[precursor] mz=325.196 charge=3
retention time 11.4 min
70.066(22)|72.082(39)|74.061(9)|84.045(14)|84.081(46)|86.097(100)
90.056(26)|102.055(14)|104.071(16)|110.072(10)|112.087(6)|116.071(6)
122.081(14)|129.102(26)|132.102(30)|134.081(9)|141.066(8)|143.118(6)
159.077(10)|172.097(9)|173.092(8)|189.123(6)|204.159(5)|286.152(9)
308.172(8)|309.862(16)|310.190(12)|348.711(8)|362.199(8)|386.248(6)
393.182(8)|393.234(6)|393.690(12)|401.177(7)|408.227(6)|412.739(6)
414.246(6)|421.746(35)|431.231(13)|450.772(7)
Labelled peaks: y1 +L 132.10, y2 +G 189.12, b2 +RE 286.15, b3 +K 414.25, b7++ 393.23, b8++ +G 421.75, b6-H2O++ 348.71, b8-H2O++ 412.74, a3 386.25, immonium T 74.06, immonium E-H2O 84.05, immonium K-NH3 84.08, immonium L/I 86.10, immonium E 102.06, immonium R-NH3 112.09
Possible identities:
1. REKTKAAGL, probability 90%
Formula: C41H76N14O13 | Calculated monoisotopic mass: 972.5716 Da | Bonds covered: 4 of 8 | Protein match: Max dimerization protein 4 (MXD4, Q14582) | Location: 39-47 | Species: Homo sapiens | Precursor neutral mass: 972.566 Da

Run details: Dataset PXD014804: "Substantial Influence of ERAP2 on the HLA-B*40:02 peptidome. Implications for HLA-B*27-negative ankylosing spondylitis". The sample under study is from Homo sapiens. Experimental condition: strain: HMy2.C1R transfected with HLA-B*40:02; material: B lymphoblastoid cells; extract: HLA class I-bound peptides (W6/32 immunoaffinity, acid elution). No protease was added before measurement. Which instrument and fragmentation? Q Exactive and HCD.